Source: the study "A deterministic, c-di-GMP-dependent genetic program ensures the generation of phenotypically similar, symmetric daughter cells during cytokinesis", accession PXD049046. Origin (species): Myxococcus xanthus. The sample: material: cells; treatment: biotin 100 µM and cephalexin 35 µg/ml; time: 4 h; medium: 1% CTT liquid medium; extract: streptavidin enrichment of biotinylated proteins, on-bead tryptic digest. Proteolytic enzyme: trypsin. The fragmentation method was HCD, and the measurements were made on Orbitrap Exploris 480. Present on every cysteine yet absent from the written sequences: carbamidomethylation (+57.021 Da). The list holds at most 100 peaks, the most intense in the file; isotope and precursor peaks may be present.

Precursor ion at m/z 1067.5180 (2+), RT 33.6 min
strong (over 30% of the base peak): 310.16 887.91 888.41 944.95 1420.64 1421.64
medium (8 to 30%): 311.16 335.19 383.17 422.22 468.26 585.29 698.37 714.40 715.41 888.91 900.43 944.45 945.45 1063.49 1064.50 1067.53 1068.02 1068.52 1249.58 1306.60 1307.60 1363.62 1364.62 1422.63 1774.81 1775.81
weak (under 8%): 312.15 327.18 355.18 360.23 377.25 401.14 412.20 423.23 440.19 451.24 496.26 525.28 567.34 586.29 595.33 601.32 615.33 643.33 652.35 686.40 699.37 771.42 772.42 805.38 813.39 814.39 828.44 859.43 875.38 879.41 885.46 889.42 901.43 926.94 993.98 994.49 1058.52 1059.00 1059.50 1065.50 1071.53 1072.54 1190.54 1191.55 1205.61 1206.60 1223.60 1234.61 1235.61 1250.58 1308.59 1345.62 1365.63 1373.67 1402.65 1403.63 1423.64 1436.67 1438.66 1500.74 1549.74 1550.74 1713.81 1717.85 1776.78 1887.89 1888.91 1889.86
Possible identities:
1) FVLK(bio)GGGWYSDLYSSTK (90%)
Modified residues: biotinylation on K4; Monoisotopic mass: 2133.0241 Da; Precursor error: -1.2 ppm; Explained intensity: 69%; Bond coverage: 14 of 16; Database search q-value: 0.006; Source protein: Zinc ribbon domain-containing protein (HNV28_26150, A0A7Y4IM41); Protein positions: 47-63; Specificity: one end was not made by the enzyme
Assigned peaks: 335.19 = y3+, 360.23 = b3+, 412.20 = internal K(bio)G, 422.22 = y4+, 423.23 = y4+ isotope, 468.26 = internal LK(bio), 525.28 = internal LK(bio)G, 567.34 = internal VLK(bio), 585.29 = y5+, 586.29 = y5+ isotope, 686.40 = a4+, 698.37 = y6+, 699.37 = y6+ isotope, 714.40 = b4+, 715.41 = b4+ isotope, 771.42 = b5+, 813.39 = y7+, 814.39 = y7+ isotope, 828.44 = b6+, 885.46 = b7+, 887.91 = y14++, 888.41 = y14++ isotope, 888.91 = y14++ 2nd isotope, 900.43 = y8+, 901.43 = y8+ isotope, 944.45 = y15++, 944.95 = y15++ isotope, 945.45 = y15++ 2nd isotope, 993.98 = y16++, 994.49 = y16++ isotope, 1058.52 = precursor-H2O++, 1059.00 = precursor-NH3++, 1059.50 = precursor-NH3++ isotope, 1063.49 = y9+, 1064.50 = y9+ isotope, 1065.50 = y9+ 2nd isotope, 1071.53 = b8+, 1072.54 = b8+ isotope, 1234.61 = b9+, 1235.61 = b9+ isotope, 1249.58 = y10+, 1250.58 = y10+ isotope, 1306.60 = y11+, 1307.60 = y11+ isotope, 1363.62 = y12+, 1364.62 = y12+ isotope, 1365.63 = y12+ 2nd isotope, 1420.64 = y13+, 1421.64 = y13+ isotope, 1422.63 = y13+ 2nd isotope, 1423.64 = y13+ 3rd isotope, 1436.67 = b11+, 1549.74 = b12+, 1550.74 = b12+ isotope, 1774.81 = y14+, 1775.81 = y14+ isotope, 1887.89 = y15+, 1888.91 = y15+ isotope